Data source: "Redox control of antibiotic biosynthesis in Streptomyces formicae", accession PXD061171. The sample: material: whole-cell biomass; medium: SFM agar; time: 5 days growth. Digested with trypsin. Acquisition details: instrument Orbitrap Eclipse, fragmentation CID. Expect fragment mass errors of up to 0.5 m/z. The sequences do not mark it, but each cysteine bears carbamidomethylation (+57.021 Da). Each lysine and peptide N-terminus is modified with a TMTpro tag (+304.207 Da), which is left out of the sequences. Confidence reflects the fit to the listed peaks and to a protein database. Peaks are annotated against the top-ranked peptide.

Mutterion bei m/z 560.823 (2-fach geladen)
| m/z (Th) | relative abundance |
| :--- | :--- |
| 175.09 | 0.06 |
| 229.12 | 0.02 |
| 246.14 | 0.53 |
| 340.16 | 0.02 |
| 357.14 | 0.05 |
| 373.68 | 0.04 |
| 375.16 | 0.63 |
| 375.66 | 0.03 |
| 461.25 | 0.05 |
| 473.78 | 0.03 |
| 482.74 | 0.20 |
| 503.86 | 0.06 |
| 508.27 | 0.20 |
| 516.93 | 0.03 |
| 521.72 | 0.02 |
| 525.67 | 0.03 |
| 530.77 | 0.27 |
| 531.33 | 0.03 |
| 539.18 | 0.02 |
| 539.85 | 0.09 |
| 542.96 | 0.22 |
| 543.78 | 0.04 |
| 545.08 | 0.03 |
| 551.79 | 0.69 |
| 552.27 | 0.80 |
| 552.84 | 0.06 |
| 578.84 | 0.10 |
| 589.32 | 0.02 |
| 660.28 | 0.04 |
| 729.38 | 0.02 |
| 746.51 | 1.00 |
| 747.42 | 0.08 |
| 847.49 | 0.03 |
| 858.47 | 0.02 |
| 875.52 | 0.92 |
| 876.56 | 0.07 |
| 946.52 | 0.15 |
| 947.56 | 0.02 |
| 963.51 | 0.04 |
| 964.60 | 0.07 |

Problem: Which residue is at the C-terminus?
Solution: Arginine, R.

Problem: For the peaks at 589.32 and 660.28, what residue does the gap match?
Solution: That is a gap of 70.96, so it matches alanine (A) (residue mass 71.04).

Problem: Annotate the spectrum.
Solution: 175.09 -> y1 | 246.14 -> y2 | 375.16 -> y3 | 589.32 -> y5 | 660.28 -> y6 | 461.25 -> b1 | 746.51 -> b4 | 875.52 -> b5 | 946.52 -> b6 | 229.12 -> y2-17 | 357.14 -> y3-18 | 729.38 -> b4-17 | 858.47 -> b5-17 | 847.49 -> a5 | 552.27 -> parent-18^2 | 747.42 -> b4 iso1 | 876.56 -> b5 iso1 | 947.56 -> b6 iso1

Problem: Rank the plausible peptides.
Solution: RAVDEAR
Estimated probability: 0.99

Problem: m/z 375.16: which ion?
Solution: m/z 375.16 = y3; the last 3 residues (EAR), charge 1+.

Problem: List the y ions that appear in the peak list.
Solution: y1, y2, y3, y5 and y6.

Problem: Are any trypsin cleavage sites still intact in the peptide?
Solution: Yes: after R1 (1 in all).

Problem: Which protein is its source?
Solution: DNA polymerase I (polA, A0A291Q672), residues 788 to 794.